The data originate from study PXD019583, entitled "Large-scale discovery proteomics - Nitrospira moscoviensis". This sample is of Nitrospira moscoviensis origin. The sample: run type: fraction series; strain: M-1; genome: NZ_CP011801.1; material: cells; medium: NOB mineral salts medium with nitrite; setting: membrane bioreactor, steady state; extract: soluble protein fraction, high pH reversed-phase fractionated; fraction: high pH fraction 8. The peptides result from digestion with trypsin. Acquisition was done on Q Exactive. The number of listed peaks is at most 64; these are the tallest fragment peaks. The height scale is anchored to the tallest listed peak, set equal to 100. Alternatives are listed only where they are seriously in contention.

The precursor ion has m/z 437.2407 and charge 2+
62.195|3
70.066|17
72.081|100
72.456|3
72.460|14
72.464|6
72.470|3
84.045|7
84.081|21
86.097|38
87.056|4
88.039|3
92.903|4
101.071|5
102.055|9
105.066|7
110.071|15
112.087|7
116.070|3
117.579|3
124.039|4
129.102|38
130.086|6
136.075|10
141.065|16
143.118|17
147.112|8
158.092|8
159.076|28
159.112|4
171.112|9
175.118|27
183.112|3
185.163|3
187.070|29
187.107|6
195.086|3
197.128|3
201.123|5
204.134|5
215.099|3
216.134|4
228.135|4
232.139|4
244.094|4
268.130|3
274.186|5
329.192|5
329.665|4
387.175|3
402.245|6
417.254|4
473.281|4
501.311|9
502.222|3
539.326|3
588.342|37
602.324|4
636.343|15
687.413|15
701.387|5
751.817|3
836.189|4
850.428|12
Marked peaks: 72.081 (imm V), 84.045 (imm E-H2O), 101.071 (imm Q), 102.055 (imm E), 112.087 (imm R-NH3), 158.092 (y1-NH3), 159.076 (a2), 159.112 (VS-CO internal), 175.118 (y1), 187.070 (b2), 187.107 (VS internal), 228.135 (VQ internal), 268.130 (b3-H2O), 274.186 (y2), 402.245 (y3), 501.311 (y4), 588.342 (y5), 687.413 (y6)
Putative peptide: GEVSVQVR
Match probability: 0.99
Formula: C36H64N12O13 | Precursor mass error: -5.4 ppm | Explained intensity: 46% | Source protein: NADH-quinone oxidoreductase, subunits C and D (nuoCD, A0A0K2G8R0) | Position in protein: 26-33 | Species: Nitrospira moscoviensis | Precursor neutral mass: 872.467 Da | Residues whose order the peaks leave open: G1-E2